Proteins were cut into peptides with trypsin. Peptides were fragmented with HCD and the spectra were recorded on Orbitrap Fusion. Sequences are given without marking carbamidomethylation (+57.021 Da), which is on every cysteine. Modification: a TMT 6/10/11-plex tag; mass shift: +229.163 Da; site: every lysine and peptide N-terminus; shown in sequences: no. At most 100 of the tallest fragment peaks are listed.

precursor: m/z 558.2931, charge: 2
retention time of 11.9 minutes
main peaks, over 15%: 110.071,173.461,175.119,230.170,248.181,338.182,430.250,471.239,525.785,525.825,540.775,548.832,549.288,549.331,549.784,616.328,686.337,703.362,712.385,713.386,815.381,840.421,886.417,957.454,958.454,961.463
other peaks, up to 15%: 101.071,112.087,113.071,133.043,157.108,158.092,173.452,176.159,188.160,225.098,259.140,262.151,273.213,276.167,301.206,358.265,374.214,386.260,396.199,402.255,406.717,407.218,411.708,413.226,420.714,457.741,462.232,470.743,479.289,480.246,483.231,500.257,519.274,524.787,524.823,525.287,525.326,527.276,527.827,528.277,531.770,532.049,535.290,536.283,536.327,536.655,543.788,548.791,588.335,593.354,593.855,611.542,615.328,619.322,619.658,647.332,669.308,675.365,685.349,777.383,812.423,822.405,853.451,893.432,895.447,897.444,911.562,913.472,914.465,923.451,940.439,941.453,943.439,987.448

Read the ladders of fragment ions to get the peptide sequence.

With a charge of 2+, the precursor at m/z 558.2931 amounts to 1114.572 Da as a neutral molecule.

y series, C-terminal residue first, counted from water plus a proton (19.018):
y1 175.119: +156.101 = R
y2 276.167: +101.048 = T
y3 413.226: +137.059 = H
y4 500.257: +87.031 = S
y5 686.337: +186.080 = W
y6 815.381: +129.044 = E
From the last y ion up to MH+: 300.20 = A with the terminal +229.16

Reading the b ions from the N-terminus, with a proton (1.007) as the start:
b1 301.206: +300.199 = A with the terminal +229.16
b2 430.250: +129.044 = E
b3 616.328: +186.078 = W
b4 703.362: +87.034 = S
b5 840.421: +137.059 = H
Interval from the last b ion to the full peptide (MH+ less H2O): 257.15 = a mass that would fit R + T

The peptide that matches is AEWSHTR, with a calculated mass of 1114.572 Da.

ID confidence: 99%
Marked peaks:
mz,ion
549.784,parent-NH3²⁺
175.119,y1
230.170,tag ion
703.362,b4
549.288,parent-H2O²⁺
686.337,y5
430.250,b2
840.421,b5
110.071,imm. H
815.381,y6
616.328,b3
471.239,b6²⁺
420.714,b5²⁺
812.423,a5
301.206,b1
462.232,b6-H2O²⁺
158.092,y1-NH3
273.213,a1
588.335,a3
276.167,y2
685.349,b4-H2O
402.255,a2
500.257,y4
259.140,y2-NH3
411.708,b5-H2O²⁺
396.199,y3-NH3
112.087,imm. R-NH3
413.226,y3
675.365,a4
157.108,y1-H2O
483.231,y4-NH3
822.405,b5-H2O
923.451,b6-H2O
669.308,y5-NH3